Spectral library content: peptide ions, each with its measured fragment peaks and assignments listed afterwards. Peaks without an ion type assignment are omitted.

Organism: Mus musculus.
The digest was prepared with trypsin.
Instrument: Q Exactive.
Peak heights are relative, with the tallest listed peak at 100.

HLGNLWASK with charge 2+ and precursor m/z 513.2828
110.072 (100%) <H immonium>
129.103 (24%) <y1-H2O+>
130.087 (13%) <y1-NH3+>
147.113 (20%) <y1+>
159.092 (19%) <W immonium>
172.072 (2%) <GN internal>
216.135 (10%) <y2-H2O+>
223.156 (60%) <a2+>
234.145 (33%) <y2+>
251.151 (58%) <b2+>
285.156 (8%) <LGN internal>
287.173 (2%) <y3-H2O+>
290.161 (4%) <b3-H2O+>
305.183 (21%) <y3+>
361.194 (6%) <b6++>
422.214 (7%) <b4+>
471.238 (3%) <GNLW internal>
491.263 (12%) <y4+>
504.274 (7%) <precursor-H2O++>
535.302 (23%) <b5+>
604.342 (5%) <y5+>
693.390 (4%) <a6+>
718.389 (4%) <y6+>
721.378 (11%) <b6+>
757.396 (4%) <y7-H2O+>
764.422 (4%) <a7+>
774.407 (2%) <b7-H2O+>
775.411 (62%) <y7+>
792.417 (12%) <b7+>
861.442 (3%) <b8-H2O+>
879.446 (3%) <b8+>
888.497 (30%) <y8+>
Conf.: very strong, 99%

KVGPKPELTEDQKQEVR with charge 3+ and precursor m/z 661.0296
175.120 (53%) <y1+>
226.155 (31%) <PK internal>
228.172 (15%) <b2+>
274.188 (93%) <y2+>
283.178 (19%) <GPK internal>
330.198 (18%) <y5++>
385.222 (43%) <y3-H2O+>
385.717 (61%) <y6-NH3++>
403.231 (23%) <y3+>
531.291 (76%) <y4+>
585.311 (68%) <y15+++>
618.331 (31%) <y16+++>
618.667 (43%) <y16+++ isotope>
655.029 (28%) <precursor-H2O+++>
655.354 (100%) <precursor-NH3+++>
659.385 (36%) <y5+>
725.903 (22%) <b13++>
736.379 (38%) <y12++>
736.876 (49%) <y12++ isotope>
787.441 (30%) <y6+>
854.453 (35%) <b15++>
877.472 (59%) <y15++>
902.474 (25%) <y7+>
926.991 (29%) <y16++>
950.573 (18%) <b9+>
1194.641 (31%) <b11+>
1471.736 (26%) <y12+>
Conf.: very strong, 99%